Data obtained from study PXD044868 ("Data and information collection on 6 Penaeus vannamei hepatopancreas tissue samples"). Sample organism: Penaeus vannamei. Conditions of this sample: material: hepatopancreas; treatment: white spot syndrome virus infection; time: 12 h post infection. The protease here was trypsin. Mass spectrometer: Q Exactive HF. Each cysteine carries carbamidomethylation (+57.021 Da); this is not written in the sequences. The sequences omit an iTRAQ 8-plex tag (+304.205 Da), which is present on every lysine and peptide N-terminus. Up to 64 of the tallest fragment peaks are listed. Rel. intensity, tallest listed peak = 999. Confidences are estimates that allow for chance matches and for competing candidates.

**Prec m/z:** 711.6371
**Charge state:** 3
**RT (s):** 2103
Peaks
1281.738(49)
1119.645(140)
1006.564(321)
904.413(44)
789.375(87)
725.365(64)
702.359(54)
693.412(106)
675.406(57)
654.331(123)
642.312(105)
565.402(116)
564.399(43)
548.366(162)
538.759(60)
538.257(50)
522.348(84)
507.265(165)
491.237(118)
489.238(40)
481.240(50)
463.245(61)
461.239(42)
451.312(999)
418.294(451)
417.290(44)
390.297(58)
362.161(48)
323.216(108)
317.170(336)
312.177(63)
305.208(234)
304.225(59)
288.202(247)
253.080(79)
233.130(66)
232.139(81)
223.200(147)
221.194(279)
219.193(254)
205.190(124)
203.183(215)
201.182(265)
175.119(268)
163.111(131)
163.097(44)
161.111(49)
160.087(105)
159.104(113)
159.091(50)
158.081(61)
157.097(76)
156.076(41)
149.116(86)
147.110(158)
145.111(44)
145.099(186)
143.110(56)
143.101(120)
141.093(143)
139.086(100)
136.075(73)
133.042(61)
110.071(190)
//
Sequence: SDFANDDCDFGCLHR - 90%
Modifications: only the fixed ones; Molecular formula: C81[13C]7H129N26[15N]O31S2; Calculated mass: 2131.8994 Da; Precursor mass error: -4.7 ppm; Intensity explained: 17%; Backbone bonds with an ion: 8 of 14; Peptide ends: one end was not made by the enzyme
Labelled peaks: y1 at 175.119, y2 at 312.177, y5 at 642.312, y6 at 789.375, y7 at 904.413, b2 at 507.265, b3 at 654.331, b4 at 725.365, immonium H at 110.071, immonium C(cam) at 133.042, cleaved tag at 305.208